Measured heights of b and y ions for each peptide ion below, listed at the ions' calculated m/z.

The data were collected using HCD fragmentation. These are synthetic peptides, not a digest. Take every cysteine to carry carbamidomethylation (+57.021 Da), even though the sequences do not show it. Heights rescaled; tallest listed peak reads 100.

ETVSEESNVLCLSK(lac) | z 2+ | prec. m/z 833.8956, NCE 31
231.098(100.0) b2
306.166(91.4) y2
330.166(52.0) b3
419.250(87.6) y3
496.758(27.0) y8^2+
718.851(9.5) y12^2+
791.433(71.1) y6
876.358(5.4) b8
905.476(11.8) y7
1088.511(16.1) b10
1250.593(5.2) y10
1337.625(6.6) y11
1436.694(3.6) y12

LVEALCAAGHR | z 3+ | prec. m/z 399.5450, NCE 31
156.593(2.7) y2^2+
175.119(59.6) y1
213.160(45.6) b2
220.622(6.5) y4^2+
256.140(5.3) y5^2+
312.178(14.1) y2
336.156(35.4) y6^2+
342.202(8.0) b3
369.199(64.0) y3
392.698(32.0) y7^2+
413.239(12.5) b4
428.216(24.5) y8^2+
440.236(74.1) y4
492.738(42.0) y9^2+
511.274(93.2) y5
526.324(4.9) b5
542.272(14.3) y10^2+
671.304(100.0) y6
686.354(1.2) b6
757.391(1.6) b7
784.388(28.4) y7
828.428(1.4) b8
855.425(17.5) y8
984.468(3.1) y9

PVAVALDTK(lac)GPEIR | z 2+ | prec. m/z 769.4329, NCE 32
175.119(54.9) y1
197.128(60.7) b2
268.166(100.0) b3
288.203(11.6) y2
367.234(33.6) b4
438.271(20.8) b5
494.259(2.3) y8^2+
551.355(4.6) b6
561.314(12.9) b11^2+
571.320(21.5) y5
671.372(0.6) y12^2+
771.436(7.1) y6
872.484(58.8) y7
987.511(62.2) y8
1100.595(41.2) y9
1171.632(49.9) y10
1270.700(10.1) y11
1341.737(28.9) y12

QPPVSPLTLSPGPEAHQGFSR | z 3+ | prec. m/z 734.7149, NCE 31
175.119(30.0) y1
226.119(61.0) b2
262.151(13.9) y2
297.653(3.2) y5^2+
366.183(7.0) y6^2+
409.219(5.0) y3
422.240(0.7) b4
466.241(8.8) y4
514.749(6.6) y9^2+
543.260(9.9) y10^2+
591.786(100.0) y11^2+
594.299(21.5) y5
606.325(3.2) b6
635.302(29.4) y12^2+
691.844(4.7) y13^2+
731.358(10.2) y6
742.368(20.9) y14^2+
798.910(7.5) y15^2+
802.395(6.8) y7
820.456(0.5) b8
847.436(31.5) y16^2+
890.952(5.6) y17^2+
931.438(6.5) y8
989.013(3.5) y19^2+
1028.491(10.1) y9
1085.512(9.6) y10
1182.565(67.7) y11
1269.597(10.7) y12
1382.681(4.5) y13
1483.729(1.7) y14
1693.866(1.3) y16